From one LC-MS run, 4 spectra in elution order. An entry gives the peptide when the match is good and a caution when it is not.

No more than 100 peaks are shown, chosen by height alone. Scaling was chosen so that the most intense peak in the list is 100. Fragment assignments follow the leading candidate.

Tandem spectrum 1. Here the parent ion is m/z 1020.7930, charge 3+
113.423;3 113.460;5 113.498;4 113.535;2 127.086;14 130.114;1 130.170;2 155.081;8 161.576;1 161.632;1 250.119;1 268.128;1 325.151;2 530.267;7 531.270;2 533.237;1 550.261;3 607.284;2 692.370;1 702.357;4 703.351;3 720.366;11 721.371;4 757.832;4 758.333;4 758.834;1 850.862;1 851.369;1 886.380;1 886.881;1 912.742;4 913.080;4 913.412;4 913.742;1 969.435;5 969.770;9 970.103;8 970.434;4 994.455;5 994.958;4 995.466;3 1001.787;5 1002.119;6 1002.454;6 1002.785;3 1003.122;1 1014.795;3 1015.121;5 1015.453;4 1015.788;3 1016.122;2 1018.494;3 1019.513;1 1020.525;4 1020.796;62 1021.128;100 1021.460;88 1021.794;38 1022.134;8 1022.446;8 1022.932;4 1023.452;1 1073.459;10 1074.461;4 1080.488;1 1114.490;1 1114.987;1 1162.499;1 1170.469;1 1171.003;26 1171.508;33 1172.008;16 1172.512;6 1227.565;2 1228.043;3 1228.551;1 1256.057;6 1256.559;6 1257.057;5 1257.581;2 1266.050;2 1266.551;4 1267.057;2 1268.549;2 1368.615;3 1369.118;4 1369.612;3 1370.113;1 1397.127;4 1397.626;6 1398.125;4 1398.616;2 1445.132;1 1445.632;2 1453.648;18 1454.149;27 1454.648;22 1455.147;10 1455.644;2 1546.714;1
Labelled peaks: 530.267 y5, 1073.459 y11, 757.832 y15^2+, 850.862 y17^2+ +GE, 886.380 y18^2+ +A, 1114.490 y23^2+, 1171.003 y24^2+ +P(ox), 1256.057 y26^2+ +GL, 1368.615 y28^2+ +PQ, 1397.127 y29^2+ +G, 1453.648 y30^2+ +P(ox), 969.435 y30^3+, 1001.787 y31^3+ +P, 155.081 b2 +GP, 268.128 b3 +P(ox), 325.151 b4 +G, 550.261 b6 +PQ, 607.284 b7 +G, 720.366 b8 +L, 1018.494 b11 +P(ox)GQ, 1546.714 b17, 994.455 b21^2+, 1266.050 b27^2+, 1170.469 y12-H2O, 1162.499 y24-NH3^2+, 1445.132 y30-NH3^2+, 250.119 b3-H2O, 533.237 b6-NH3, 702.357 b8-H2O, 127.086 a2, 692.370 a8, 1014.795 precursor-H2O^3+, 1020.796 precursor^3+, 531.270 y5 isotope, 721.371 b8 isotope, 758.333 y15^2+ isotope, 758.834 y15^2+ 2nd isotope, 851.369 y17^2+ isotope, 886.881 y18^2+ isotope, 969.770 y30^3+ isotope, 970.103 y30^3+ 2nd isotope, 970.434 y30^3+ 3rd isotope, 994.958 b21^2+ isotope, 995.466 b21^2+ 2nd isotope, 1002.119 y31^3+ isotope, 1002.454 y31^3+ 2nd isotope, 1002.785 y31^3+ 3rd isotope, 1015.121 precursor-H2O^3+ isotope, 1015.453 precursor-H2O^3+ 2nd isotope, 1015.788 precursor-H2O^3+ 3rd isotope, 1021.128 precursor^3+ isotope, 1021.460 precursor^3+ 2nd isotope, 1021.794 precursor^3+ 3rd isotope, 1074.461 y11 isotope, 1114.987 y23^2+ isotope, 1171.508 y24^2+ isotope, 1172.008 y24^2+ 2nd isotope, 1172.512 y24^2+ 3rd isotope, 1256.559 y26^2+ isotope, 1257.057 y26^2+ 2nd isotope, 1266.551 b27^2+ isotope, 1267.057 b27^2+ 2nd isotope, 1369.118 y28^2+ isotope, 1369.612 y28^2+ 2nd isotope, 1370.113 y28^2+ 3rd isotope, 1397.626 y29^2+ isotope, 1398.125 y29^2+ 2nd isotope, 1398.616 y29^2+ 3rd isotope, 1445.632 y30-NH3^2+ isotope, 1454.149 y30^2+ isotope, 1454.648 y30^2+ 2nd isotope, 1455.147 y30^2+ 3rd isotope
Proposed sequence: GPP(ox)GPQGLP(ox)GQP(ox)GTAGEP(ox)GRDGNP(ox)GSDGQP(ox)GR
Reliability: 0.75

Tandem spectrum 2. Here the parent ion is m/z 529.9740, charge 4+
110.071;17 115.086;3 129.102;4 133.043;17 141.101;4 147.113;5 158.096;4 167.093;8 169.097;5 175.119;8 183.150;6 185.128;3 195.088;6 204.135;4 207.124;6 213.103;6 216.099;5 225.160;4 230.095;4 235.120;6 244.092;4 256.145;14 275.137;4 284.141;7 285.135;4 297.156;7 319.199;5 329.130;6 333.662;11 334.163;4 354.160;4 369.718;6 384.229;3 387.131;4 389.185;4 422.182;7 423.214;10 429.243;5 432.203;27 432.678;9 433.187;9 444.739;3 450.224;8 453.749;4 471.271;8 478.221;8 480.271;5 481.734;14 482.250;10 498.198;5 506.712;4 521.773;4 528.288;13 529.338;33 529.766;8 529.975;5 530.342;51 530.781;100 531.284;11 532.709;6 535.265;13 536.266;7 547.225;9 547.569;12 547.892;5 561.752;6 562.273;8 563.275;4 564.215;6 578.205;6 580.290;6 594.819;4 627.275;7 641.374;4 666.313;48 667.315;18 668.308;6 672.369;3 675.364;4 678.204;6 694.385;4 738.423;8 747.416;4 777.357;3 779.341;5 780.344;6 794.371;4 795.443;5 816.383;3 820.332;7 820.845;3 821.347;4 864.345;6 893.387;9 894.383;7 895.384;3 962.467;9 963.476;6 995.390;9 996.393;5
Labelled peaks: 175.119 y1 +R, 432.203 y3 +PC(cam), 285.135 y4^2+ +H, 666.313 y5 +P, 333.662 y5^2+, 794.371 y6 +Q, 962.467 y8 +PA, 481.734 y8^2+, 561.752 y9^2+ +C(cam), 627.275 y10^2+ +M, 820.332 y13^2+ +PC(cam)E, 547.225 y13^3+, 284.141 b2 +(+26)-AW, 478.221 b4 +GH, 864.345 b7 +PC(cam)E, 432.678 b7^2+, 995.390 b8 +M, 498.198 b8^2+, 578.205 b9^2+ +C(cam), 777.357 y6-NH3, 256.145 a2, 450.224 a4, 529.975 precursor^4+, 297.156 internal PAQ, 329.130 internal C(cam)PA, 387.131 internal PC(cam)E, 678.204 internal PC(cam)EMC(cam), 110.071 imm H, 133.043 imm C(cam), 334.163 y5^2+ isotope, 667.315 y5 isotope, 963.476 y8 isotope, 996.393 b8 isotope
Proposed sequence: (+26)-AWGHPC(cam)EMC(cam)PAQPHPC(cam)R
Reliability: 0.65

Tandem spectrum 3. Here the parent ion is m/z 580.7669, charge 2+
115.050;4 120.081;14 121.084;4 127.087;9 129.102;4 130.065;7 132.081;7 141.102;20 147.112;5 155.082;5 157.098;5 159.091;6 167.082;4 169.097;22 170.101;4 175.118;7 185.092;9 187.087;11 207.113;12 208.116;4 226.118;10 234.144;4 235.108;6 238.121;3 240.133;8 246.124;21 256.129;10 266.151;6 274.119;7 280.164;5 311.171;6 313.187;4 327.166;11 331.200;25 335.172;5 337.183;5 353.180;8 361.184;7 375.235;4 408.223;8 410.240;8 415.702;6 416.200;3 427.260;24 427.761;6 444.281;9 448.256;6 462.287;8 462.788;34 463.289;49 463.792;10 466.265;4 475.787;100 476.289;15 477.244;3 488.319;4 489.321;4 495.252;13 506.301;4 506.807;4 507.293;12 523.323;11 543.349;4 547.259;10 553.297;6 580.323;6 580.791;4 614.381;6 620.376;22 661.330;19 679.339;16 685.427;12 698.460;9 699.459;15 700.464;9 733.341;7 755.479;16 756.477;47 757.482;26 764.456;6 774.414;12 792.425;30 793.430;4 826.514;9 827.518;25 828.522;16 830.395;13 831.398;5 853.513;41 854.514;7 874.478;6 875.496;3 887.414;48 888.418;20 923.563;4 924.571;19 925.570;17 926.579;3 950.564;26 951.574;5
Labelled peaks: 175.118 y1 +R, 361.184 y3 +GE, 547.259 y4 +W, 733.341 y5 +W, 830.395 y6 +P, 415.702 y6^2+, 887.414 y7 +G, 274.119 b2 +SW, 246.124 a2, 159.091 imm W, 416.200 y6^2+ isotope, 831.398 y6 isotope, 888.418 y7 isotope
Proposed sequence: SWGPWWGER
Reliability: 0.85
Chemical formula: C56H69N15O13; Explained intensity: 13%; Cleavages seen: 6 of 8; Protein match: Tubulointerstitial nephritis antigen-like (Tinagl1, Q9EQT5)

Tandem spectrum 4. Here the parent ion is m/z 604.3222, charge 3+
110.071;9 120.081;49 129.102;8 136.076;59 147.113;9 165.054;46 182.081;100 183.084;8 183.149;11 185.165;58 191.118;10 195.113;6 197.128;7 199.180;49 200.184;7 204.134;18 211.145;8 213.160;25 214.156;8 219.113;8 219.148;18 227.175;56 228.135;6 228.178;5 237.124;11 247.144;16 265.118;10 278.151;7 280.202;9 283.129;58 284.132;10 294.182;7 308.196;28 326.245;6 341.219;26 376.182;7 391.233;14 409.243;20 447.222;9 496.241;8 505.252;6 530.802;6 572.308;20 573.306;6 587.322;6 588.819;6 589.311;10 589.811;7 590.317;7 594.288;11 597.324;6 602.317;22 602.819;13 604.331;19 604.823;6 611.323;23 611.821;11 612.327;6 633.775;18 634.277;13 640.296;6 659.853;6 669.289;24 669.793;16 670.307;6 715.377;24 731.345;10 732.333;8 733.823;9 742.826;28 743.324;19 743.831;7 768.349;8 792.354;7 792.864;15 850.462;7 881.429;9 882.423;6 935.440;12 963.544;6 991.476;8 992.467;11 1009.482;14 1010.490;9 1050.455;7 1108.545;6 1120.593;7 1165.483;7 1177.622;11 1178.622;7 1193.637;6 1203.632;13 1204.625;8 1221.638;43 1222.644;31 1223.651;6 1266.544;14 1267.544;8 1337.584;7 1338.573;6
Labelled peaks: 182.081 y1 +Y, 283.129 y2 +T, 213.160 b2 +LV, 341.219 b3 +Q, 1120.593 b10, 1221.638 b11 +T, 611.323 b11^2+, 659.853 b12^2+ +P, 265.118 y2-H2O, 572.308 y5-H2O, 1203.632 b11-H2O, 602.317 b11-H2O^2+, 185.165 a2, 308.196 internal PPL, 409.243 internal TPPL, 110.071 imm H, 136.076 imm Y, 183.084 y1 isotope, 284.132 y2 isotope, 602.819 b11-H2O^2+ isotope, 611.821 b11^2+ isotope, 612.327 b11^2+ 2nd isotope, 1204.625 b11-H2O isotope, 1222.644 b11 isotope, 1223.651 b11 2nd isotope
Proposed sequence: LVQLQC(cam)LAHGTPPLTY
Reliability: 0.99
Chemical formula: C82H131N21O23S; Explained intensity: 41%; Cleavages seen: 7 of 15

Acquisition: The sample under study is from Rattus norvegicus. Recorded for this sample: material: decellularized polycaprolactone fiber reinforced biotube. Digestion was done with trypsin. Spectra were recorded on Orbitrap Fusion using HCD fragmentation.